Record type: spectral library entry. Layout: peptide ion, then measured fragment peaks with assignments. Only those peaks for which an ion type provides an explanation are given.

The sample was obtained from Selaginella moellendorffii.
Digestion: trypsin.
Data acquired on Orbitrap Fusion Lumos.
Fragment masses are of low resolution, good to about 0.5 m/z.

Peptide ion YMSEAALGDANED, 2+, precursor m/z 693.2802
620.4,999 y6
684.3,952 precursor-H2O²⁺
766.5,839 b7
733.5,765 y7
653.4,691 b6
767.5,538 b7 M+1
621.3,515 y6 M+1
654.4,332 b6 M+1
804.5,241 y8
564.4,191 b5-H2O
748.5,186 b7-H2O
563.4,173 y5
875.5,171 y9
Estimated probability: 99%

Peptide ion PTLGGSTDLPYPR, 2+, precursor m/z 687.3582
678.7,999 precursor-H2O²⁺
645.5,973 y5
1062.8,750 y10
532.4,670 y4
1175.9,634 y11
729.5,508 b8
1176.8,505 y11 M+1
1005.7,446 y9
646.5,417 y5 M+1
760.5,264 y6
533.5,259 y4 M+1
948.7,251 y8
730.5,247 b8 M+1
1006.7,228 y9 M+1
861.6,214 y7
842.7,188 b9
949.7,168 y8 M+1
272.3,157 y2
513.5,153 b6
495.4,144 b6-H2O
Estimated probability: 99%